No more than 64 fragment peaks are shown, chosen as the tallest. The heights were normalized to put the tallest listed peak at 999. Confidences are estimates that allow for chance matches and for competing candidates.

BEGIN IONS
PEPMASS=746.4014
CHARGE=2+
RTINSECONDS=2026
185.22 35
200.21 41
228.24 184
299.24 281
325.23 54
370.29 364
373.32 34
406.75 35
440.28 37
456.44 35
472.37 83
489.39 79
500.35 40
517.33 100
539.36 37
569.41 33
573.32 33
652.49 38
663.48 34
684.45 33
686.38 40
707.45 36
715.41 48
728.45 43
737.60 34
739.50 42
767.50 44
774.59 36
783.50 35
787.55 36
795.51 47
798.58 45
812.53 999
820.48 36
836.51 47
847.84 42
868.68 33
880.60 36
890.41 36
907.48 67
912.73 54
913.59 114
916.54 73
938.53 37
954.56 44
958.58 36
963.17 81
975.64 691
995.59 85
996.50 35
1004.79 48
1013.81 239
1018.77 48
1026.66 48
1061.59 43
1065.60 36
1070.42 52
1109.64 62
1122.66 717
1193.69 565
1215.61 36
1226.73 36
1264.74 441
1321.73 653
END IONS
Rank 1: [+57.0215]-IGAAFYPDQVVVR (0.80) / something else (0.20)
Fragment assignments:
200.21,a2
228.24,b2
299.24,b3
370.29,b4
373.32,y3
406.75,y7++
472.37,y4
489.39,a5
517.33,b5
715.41,y6
737.60,precursor-H2O++
795.51,y7-NH3
812.53,y7
958.58,y8-NH3
975.64,y8
1122.66,y9
1193.69,y10
1264.74,y11
1321.73,y12

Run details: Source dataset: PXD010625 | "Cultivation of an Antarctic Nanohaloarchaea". Recorded for this sample: run type: fraction series; organism: Candidatus Nanohaloarchaeum antarcticus with Halorubrum lacusprofundi (enrichment co-culture); material: cells (whole cell protein extract); extract: SDS-PAGE gel slice, in-gel trypsin digest; fraction: gel slice 95-175 kDa. The digest was prepared with trypsin. The instrument used was Orbitrap Fusion Lumos. Fragment tolerance: 0.5 m/z.